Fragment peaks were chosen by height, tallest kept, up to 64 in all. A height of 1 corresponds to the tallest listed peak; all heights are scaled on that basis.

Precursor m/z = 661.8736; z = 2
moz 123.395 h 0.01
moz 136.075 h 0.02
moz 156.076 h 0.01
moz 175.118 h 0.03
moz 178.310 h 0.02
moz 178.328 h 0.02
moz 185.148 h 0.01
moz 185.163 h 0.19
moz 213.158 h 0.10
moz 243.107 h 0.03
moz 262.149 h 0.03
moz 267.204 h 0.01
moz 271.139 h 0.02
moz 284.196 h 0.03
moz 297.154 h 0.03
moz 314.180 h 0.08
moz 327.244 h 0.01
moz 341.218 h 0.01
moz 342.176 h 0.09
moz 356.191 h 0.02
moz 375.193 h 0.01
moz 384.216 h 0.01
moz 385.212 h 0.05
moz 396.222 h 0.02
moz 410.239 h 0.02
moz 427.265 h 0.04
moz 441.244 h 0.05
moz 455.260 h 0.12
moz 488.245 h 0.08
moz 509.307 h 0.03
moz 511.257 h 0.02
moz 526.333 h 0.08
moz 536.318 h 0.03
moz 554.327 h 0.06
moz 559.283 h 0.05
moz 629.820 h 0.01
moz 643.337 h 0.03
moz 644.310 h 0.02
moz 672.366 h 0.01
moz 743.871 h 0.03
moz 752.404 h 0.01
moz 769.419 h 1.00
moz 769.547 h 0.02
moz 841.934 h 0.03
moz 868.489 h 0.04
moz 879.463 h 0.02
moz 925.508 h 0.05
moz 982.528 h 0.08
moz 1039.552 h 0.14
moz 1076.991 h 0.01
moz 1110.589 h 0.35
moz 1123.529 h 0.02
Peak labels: [(175.118, "y1 +R"), (262.149, "y2 +S"), (488.245, "y4 +PE"), (559.283, "y5 +A"), (672.366, "y6 +L"), (769.419, "y7 +P"), (385.212, "y7++"), (868.489, "y8 +V"), (925.508, "y9 +G"), (982.528, "y10 +G"), (1039.552, "y11 +G"), (1110.589, "y12 +A"), (213.158, "b2 +LV"), (284.196, "b3 +A"), (341.218, "b4 +G"), (455.260, "b6 +GG"), (554.327, "b7 +V"), (536.318, "b7-H2O"), (185.163, "a2"), (427.265, "a6"), (526.333, "a7"), (243.107, "AGGG internal"), (271.139, "GGGV internal")]
Peptide: LVAGGGVPLAPESR (0.99)
Calculated monoisotopic mass: 1321.7354 Da; Precursor mass error: -2.1 ppm; Intensity explained: 79%; Bond coverage: 11 of 13; Measured neutral mass: 1321.733 Da; Residues the ladder does not order: L1-V2, P11-E12

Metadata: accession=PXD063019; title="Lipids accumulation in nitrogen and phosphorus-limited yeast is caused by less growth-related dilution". Species listed for the study: Yarrowia lipolytica and Rhodotorula toruloides. Proteins were subjected to digestion with trypsin. For these spectra the fragmentation method was HCD.